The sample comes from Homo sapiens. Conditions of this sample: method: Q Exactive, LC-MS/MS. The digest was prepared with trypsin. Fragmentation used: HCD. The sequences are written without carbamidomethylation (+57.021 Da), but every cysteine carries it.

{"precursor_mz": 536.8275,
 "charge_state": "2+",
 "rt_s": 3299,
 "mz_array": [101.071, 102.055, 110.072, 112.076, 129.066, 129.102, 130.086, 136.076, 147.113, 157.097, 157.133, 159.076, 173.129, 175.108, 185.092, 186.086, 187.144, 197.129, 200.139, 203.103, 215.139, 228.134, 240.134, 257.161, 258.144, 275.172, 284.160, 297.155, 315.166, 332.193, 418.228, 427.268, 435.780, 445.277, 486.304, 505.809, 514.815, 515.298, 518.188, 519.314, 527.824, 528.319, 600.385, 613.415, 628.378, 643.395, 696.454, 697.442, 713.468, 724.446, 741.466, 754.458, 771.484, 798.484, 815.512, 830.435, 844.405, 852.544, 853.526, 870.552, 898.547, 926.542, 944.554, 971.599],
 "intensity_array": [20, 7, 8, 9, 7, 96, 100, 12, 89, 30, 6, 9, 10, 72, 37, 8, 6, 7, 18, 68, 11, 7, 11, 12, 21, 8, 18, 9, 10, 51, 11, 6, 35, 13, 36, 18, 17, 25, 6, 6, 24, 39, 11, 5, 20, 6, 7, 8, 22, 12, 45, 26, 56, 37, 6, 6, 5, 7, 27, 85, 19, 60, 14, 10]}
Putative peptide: TTVGRIIGQK (0.99)
Mods: none
Formula: C46H85N15O14
Calculated mass: 1071.6400 Da
Intensity explained: 83%
Bonds covered: 8 of 9
Measured neutral mass: 1071.640 Da
Explained peaks:
101.07 → imm. Q
129.10 → y1-H2O
130.09 → y1-NH3
147.11 → y1
157.10 → internal-VG
175.11 → a2
185.09 → b2-H2O
186.09 → internal-GQ
203.10 → b2
257.16 → y2-H2O
258.14 → y2-NH3
275.17 → y2
284.16 → b3-H2O
315.17 → y3-NH3
332.19 → y3
427.27 → y8-NH3(2+)
435.78 → y8(2+)
445.28 → y4
486.30 → y9(2+)
515.30 → b5
527.82 → p-H2O(2+)
528.32 → p-NH3(2+)
600.39 → a6
628.38 → b6
697.44 → y6-NH3
713.47 → a7
741.47 → b7
754.46 → y7-NH3
771.48 → y7
798.48 → b8
853.53 → y8-NH3
870.55 → y8
898.55 → a9
926.54 → b9
971.60 → y9